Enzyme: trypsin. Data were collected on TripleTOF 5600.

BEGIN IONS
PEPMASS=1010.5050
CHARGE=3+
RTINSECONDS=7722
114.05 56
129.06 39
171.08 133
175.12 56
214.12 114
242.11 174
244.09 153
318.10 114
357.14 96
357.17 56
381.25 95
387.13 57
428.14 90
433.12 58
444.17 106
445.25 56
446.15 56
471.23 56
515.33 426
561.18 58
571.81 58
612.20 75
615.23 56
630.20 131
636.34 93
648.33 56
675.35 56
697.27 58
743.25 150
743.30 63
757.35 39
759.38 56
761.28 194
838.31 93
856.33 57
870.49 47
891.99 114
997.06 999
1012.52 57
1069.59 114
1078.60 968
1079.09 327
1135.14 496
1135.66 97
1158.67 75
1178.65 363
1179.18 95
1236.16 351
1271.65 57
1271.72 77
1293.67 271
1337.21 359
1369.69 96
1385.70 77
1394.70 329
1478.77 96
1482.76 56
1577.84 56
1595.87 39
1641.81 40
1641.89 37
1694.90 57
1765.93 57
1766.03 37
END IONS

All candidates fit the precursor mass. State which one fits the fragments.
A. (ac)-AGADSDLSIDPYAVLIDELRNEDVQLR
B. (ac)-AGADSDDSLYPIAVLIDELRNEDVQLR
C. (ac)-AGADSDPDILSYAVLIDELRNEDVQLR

B
Number of matched b and y ions: 14 for A, 17 for B and 14 for C.

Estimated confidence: 99%
Fragment annotation: 114.05 b1, 129.06 int(GA), 171.08 b2, 214.12 a3, 242.11 b3, 244.09 int(NE), 357.14 b4, 433.12 int(DSDD), 444.17 b5, 445.25 int(YPIA), 515.33 y4, 571.81 y9++, 636.34 y10++, 743.25 b8-H2O, 856.33 b9-H2O, 891.99 y15++, 997.06 y17++, 1012.52 y8-NH3, 1069.59 y18-H2O++, 1078.60 y18++, 1135.14 y19++, 1178.65 y20++, 1236.16 y21++, 1293.67 y22++, 1337.21 y23++, 1369.69 y11-NH3, 1385.70 y24-H2O++, 1394.70 y24++, 1482.76 y12-NH3, 1694.90 y14-NH3, 1765.93 y15-NH3